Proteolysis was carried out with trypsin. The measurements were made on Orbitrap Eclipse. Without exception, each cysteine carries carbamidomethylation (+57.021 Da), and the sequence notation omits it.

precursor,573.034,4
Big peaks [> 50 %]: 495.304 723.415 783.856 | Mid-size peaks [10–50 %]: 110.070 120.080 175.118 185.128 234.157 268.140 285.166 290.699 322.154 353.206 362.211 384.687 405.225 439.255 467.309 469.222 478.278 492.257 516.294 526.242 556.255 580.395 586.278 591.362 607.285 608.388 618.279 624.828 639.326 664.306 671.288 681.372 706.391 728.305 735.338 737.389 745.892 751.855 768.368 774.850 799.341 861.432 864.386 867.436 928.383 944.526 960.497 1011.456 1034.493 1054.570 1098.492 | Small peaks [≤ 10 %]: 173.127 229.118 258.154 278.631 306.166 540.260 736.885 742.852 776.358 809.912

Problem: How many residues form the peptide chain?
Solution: The peptide has 20 residues.

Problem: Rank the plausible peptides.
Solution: QRPLLDPSFHGLEAGDSFM(+15.99)R (0.99)

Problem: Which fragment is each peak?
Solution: 110.070 is imm H, 120.080 is imm F, 175.118 is y1, 229.118 is internal LD, 258.154 is y2-CH4SO, 268.140 is b2-NH3, 278.631 is y4(2+), 285.166 is b2, 322.154 is y2, 353.206 is b6-H2O(2+), 362.211 is b6(2+), 405.225 is y3-CH4SO, 439.255 is internal PLLD, 467.309 is a4, 469.222 is y3, 478.278 is b4-NH3, 492.257 is y4-CH4SO, 495.304 is b4, 526.242 is internal PSFHG, 556.255 is y4, 580.395 is a5, 586.278 is y11-CH4SO(2+), 591.362 is b5-NH3, 607.285 is y5-CH4SO, 608.388 is b5, 618.279 is y11(2+), 624.828 is b11(2+), 639.326 is internal PSFHGL, 664.306 is y6-CH4SO, 671.288 is y5, 681.372 is b12(2+), 706.391 is b6-NH3, 723.415 is b6, 728.305 is y6, 735.338 is y7-CH4SO, 736.885 is b13-H2O(2+), 737.389 is b13-H2O(2+)+i, 745.892 is b13(2+), 751.855 is y14-CH4SO(2+), 774.850 is y14-H2O(2+), 783.856 is y14(2+), 799.341 is y7, 864.386 is y8-CH4SO, 867.436 is b16(2+), 928.383 is y8, 1034.493 is y10-CH4SO, 1054.570 is b9, 1098.492 is y10

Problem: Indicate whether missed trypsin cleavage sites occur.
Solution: Missed cleavages: none.

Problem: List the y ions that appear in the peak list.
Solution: y1, y2, y3, y4, y5, y6, y7, y8, y10, y11 and y14.